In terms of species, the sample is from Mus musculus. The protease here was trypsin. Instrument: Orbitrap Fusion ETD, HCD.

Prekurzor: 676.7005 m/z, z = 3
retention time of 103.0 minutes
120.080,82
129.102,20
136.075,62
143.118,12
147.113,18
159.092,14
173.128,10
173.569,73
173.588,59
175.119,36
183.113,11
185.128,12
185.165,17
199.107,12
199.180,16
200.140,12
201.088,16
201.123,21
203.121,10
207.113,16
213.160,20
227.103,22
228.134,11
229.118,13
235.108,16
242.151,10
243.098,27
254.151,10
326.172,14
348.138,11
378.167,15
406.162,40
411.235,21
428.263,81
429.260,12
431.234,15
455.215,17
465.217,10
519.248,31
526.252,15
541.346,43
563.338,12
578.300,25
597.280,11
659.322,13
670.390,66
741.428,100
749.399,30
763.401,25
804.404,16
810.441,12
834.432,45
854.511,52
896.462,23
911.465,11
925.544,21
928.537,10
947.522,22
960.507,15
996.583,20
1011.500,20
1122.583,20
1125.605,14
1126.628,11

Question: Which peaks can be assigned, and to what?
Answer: 741.428 -> y7 | 120.080 -> Imm-F | 428.263 -> y4 | 670.390 -> y6 | 854.511 -> y8 | 541.346 -> y5 | 175.119 -> y1 | 578.300 -> b5 | 411.235 -> y4-NH3 | 925.544 -> y9 | 996.583 -> y10 | 455.215 -> int PEVE | 207.113 -> a2 | 235.108 -> b2 | 804.404 -> b7 | 526.252 -> int PEVEA | 431.234 -> int SMVL | 326.172 -> int PEV | 348.138 -> b3-H2O | 465.217 -> b4 | 254.151 -> int PGV

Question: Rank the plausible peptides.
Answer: FSMVLPEVEAALAEIPGVR (99%)

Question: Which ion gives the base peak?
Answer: The peak at m/z 741.428 comes from y7, that is, the last 7 residues (AEIPGVR), charge 1+.

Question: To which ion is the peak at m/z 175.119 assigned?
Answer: Ion: y1. m/z: 175.119. Corresponds to the last residue (R), charge 1+.

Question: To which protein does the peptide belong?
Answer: Isochorismatase domain-containing protein 1 (Isoc1, Q91V64), residues 184 to 202.

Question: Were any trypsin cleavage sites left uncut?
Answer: No missed cleavages.